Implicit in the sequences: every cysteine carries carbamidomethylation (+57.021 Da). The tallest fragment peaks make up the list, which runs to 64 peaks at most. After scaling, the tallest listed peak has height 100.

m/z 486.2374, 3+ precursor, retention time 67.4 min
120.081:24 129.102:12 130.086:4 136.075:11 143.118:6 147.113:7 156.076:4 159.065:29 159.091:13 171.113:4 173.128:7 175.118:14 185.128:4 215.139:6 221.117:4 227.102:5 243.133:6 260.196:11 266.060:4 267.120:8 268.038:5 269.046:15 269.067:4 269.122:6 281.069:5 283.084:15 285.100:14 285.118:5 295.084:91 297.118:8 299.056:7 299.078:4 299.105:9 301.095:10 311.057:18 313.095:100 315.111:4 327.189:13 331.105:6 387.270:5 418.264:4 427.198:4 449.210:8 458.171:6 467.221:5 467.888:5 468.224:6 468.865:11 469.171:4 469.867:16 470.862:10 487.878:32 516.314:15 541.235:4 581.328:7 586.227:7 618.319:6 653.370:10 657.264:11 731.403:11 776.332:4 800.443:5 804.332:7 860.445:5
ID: M[Oxidation]NVD[Dehydrated]QAFHELVR [85%]
Modifications: oxidation on M1 and dehydration on D4
Elemental formula: C63H97N19O19S
Calculated monoisotopic mass: 1455.6929 Da
Bond coverage: 7 of 11
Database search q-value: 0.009
Protein: Ras-related protein R-Ras2 (RRAS2, P62070)
Residues: 162-173
Measured neutral mass: 1455.690 Da
Explained peaks:
175.118 → y1+
387.270 → y3+
516.314 → y4+
653.370 → y5+
327.189 → y5++
800.443 → y6+
458.171 → b4+
586.227 → b5+
657.264 → b6+
804.332 → b7+
120.081 → imm F

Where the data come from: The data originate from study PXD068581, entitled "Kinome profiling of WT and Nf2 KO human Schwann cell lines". The sample is from Homo sapiens. Experimental condition: strain: hTERT ipn02.3 2lambda Schwann cell line; material: cultured Schwann cells; genotype: NF2 knockout; clone: NF2 knockout clone 3; medium: DMEM with 10% fetal bovine serum; extract: multiplexed kinase inhibitor bead (MIB) enrichment. The digest was prepared with trypsin. Run on Q Exactive HF, fragmented with HCD.